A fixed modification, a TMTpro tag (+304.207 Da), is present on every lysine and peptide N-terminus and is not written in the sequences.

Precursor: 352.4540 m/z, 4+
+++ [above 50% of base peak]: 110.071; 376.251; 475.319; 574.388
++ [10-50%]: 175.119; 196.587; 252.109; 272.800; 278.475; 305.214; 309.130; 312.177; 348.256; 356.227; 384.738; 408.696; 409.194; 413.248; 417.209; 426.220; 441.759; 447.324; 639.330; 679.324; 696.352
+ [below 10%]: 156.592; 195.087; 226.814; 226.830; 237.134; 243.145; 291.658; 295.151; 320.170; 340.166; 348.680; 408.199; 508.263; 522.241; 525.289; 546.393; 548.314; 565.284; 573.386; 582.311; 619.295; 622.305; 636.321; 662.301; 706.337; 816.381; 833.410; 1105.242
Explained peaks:
110.071	imm H
156.592	y2^2
175.119	y1
195.087	internal-HG
237.134	internal-VH
252.109	internal-NH
278.475	y8^3
291.658	y5^2
295.151	y2-NH3
305.214	intact tag
309.130	internal-HGGG
312.177	y2
320.170	y6^2
340.166	y7-NH3^2
348.256	a1
348.680	y7^2
356.227	b4^2
376.251	b1
384.738	b5^2
408.199	internal-GVNH
408.696	y8-NH3^2
409.194	y3-NH3
413.248	b6^2
417.209	y8^2
426.220	y3
441.759	b7^2
447.324	a2
475.319	b2
508.263	y4-NH3
525.289	y4
546.393	a3
548.314	b9^2
565.284	y5-NH3
574.388	b3
582.311	y5
622.305	y6-NH3
639.330	y6
679.324	y7-NH3
696.352	y7
816.381	y8-NH3
833.410	y8
Assignment: AVVHGGGVNHR
Certainty: near certain, 99%
Next best: nothing close
Modified residues: only the fixed ones; Formula: C54[13C]7H100N20[15N]2O16; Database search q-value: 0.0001; Protein: Probable nicotinate-nucleotide pyrophosphorylase [carboxylating] (nadC, Q6MJL3); Protein positions: 141-151; Species: Bdellovibrio bacteriovorus; Residues whose order the peaks leave open: none

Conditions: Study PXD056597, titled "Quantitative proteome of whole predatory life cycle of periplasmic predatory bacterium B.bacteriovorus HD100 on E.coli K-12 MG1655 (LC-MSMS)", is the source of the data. This sample is of Bdellovibrio bacteriovorus HD100 origin. The sample: strain: HD100 and K-12 MG1655; material: cell pellet; genotype: wild type; medium: Ca/HEPES buffer. enzyme=trypsin. The experiment used Orbitrap Fusion Lumos as its mass spectrometer.